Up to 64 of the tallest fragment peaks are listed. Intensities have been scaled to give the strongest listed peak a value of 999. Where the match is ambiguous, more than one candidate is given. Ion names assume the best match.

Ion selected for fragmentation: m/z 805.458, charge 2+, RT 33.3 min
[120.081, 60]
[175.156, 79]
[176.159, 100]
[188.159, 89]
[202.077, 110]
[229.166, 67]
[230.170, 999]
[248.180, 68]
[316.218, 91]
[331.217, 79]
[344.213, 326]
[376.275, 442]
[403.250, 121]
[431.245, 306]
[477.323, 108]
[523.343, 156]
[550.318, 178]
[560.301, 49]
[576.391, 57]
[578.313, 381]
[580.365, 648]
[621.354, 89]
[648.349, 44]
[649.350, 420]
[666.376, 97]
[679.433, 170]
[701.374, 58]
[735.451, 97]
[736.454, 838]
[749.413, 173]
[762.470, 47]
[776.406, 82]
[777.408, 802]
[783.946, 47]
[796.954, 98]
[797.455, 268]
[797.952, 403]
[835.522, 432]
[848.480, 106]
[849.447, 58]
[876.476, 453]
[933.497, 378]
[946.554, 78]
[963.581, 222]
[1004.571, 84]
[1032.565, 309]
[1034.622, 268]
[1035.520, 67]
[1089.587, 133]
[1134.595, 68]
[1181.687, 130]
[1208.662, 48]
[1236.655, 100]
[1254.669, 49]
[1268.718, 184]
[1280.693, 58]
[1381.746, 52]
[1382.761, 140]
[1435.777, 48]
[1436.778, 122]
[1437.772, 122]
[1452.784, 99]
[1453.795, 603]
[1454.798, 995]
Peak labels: 376.275 -> y1 +K(+229.16) | 477.323 -> y2 +T | 576.391 -> y3 +V | 762.470 -> y4 +W | 331.217 -> b1 +(+229.16)-T | 701.374 -> b6 | 120.081 -> immonium F | 230.170 -> tag ion
Possible identities:
* (+229.16)-TGAGANFWVTK(+229.16) (0.75)
* other (0.25)
Observed mass: 1608.901 Da

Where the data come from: Material from Chryseobacterium sp. P567 was analysed. Recorded for this sample: strain: WX1; material: cells; time: 24 h; medium: doxycycline degradation medium. Digestion was done with trypsin. Instrument and fragmentation method: Orbitrap Exploris 480, HCD.